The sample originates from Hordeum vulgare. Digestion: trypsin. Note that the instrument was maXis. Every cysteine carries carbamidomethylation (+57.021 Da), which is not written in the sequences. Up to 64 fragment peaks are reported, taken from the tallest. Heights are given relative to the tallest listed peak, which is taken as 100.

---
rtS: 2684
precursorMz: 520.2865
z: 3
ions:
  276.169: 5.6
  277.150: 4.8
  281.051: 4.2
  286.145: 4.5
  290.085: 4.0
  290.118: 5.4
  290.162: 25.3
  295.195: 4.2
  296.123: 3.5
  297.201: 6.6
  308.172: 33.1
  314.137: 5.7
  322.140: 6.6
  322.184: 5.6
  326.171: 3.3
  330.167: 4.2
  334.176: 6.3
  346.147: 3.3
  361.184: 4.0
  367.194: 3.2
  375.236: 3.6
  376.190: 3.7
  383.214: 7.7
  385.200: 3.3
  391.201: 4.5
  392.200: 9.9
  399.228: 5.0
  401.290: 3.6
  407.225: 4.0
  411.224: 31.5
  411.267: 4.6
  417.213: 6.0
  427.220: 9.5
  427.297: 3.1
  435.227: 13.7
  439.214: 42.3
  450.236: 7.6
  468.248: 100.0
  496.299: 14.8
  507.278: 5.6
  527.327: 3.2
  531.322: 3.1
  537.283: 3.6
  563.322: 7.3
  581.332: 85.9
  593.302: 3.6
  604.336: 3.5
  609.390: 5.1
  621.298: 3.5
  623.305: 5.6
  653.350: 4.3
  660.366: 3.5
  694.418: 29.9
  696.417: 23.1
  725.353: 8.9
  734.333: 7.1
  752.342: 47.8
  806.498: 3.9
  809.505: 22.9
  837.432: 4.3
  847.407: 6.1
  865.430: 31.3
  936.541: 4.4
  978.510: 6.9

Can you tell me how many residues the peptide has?
14 residues.

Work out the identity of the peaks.
296.123  PSE-H2O internal
308.172  GLH internal
314.137  PSE internal
322.140  GYT internal
330.167  SEI internal
334.176  IGY internal
411.224  y3+
427.220  PSEI internal
435.227  IGYT internal
439.214  b4+
450.236  y4-H2O+
468.248  y4+
563.322  y5-H2O+
581.332  y5+
623.305  b6+
694.418  y6+
734.333  b7-H2O+
752.342  b7+
837.432  a8+
847.407  b8-H2O+
865.430  b8+
936.541  y8+
978.510  b9+

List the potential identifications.
MGLHPSEIIIGYTK
Conf.: near certain, 99%

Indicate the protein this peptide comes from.
CCT-theta (F2DUH3), residues 141 to 154; the same sequence is also encoded elsewhere (other genes: 1).